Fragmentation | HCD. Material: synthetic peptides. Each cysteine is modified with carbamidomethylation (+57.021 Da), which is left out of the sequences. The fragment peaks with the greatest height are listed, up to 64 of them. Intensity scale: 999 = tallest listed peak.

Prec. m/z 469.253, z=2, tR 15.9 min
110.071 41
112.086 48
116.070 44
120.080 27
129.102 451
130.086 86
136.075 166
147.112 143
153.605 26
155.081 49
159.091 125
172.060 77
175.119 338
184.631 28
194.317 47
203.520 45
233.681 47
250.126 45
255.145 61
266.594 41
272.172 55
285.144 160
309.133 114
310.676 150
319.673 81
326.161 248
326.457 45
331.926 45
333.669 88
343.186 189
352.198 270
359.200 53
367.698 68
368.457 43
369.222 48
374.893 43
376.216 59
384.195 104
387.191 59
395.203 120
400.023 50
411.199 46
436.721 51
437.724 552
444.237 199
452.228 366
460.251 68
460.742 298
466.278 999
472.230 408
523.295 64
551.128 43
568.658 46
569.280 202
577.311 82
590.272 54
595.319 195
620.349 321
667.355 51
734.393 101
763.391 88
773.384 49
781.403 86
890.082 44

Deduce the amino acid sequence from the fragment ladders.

The neutral mass calculated from the precursor m/z 469.253 and charge 2+ is 936.491 Da.

Reading from the C-terminal end, the y series starts at water plus a proton (19.018):
y1 175.119: +156.101 = R
y2 272.172: +97.053 = P
y3 369.222: +97.050 = P
y4 466.278: +97.056 = P
y5 595.319: +129.041 = E
Remainder from the last y ion to MH+: 342.18 = a gap that could be R + W

In the b series, reading runs from the N-terminus and begins at a proton (1.007):
b2 343.186: +342.179 = a gap that could be R + W
b3 472.230: +129.044 = E
b4 569.280: +97.050 = P
b6 763.391: +194.111 = a mass that would fit P + P
From the final b ion to the full peptide (MH+, water subtracted): 156.10 = R

From these steps alone: [gap 342.179]EPPPR.

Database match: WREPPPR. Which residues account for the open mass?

342.179 Da is WR, whose residues add up to 342.180.
Its calculated mass is 936.493 Da, and the precursor gives 936.491.

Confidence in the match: 99%
Identified fragments: 466.28 (y4) | 472.23 (b3) | 175.12 (y1) | 460.74 (precursor-NH3^2) | 352.20 (y3-NH3) | 326.16 (b2-NH3) | 569.28 (b4) | 444.24 (a3) | 595.32 (y5) | 343.19 (b2) | 285.14 (b4^2) | 159.09 (imm. W) | 734.39 (y6-NH3) | 333.67 (b5^2) | 763.39 (b6) | 577.31 (y5-H2O) | 460.25 (precursor-H2O^2) | 367.70 (y6-NH3^2) | 255.15 (y2-NH3) | 376.22 (y6^2) | 272.17 (y2) | 369.22 (y3) | 112.09 (imm. R-NH3)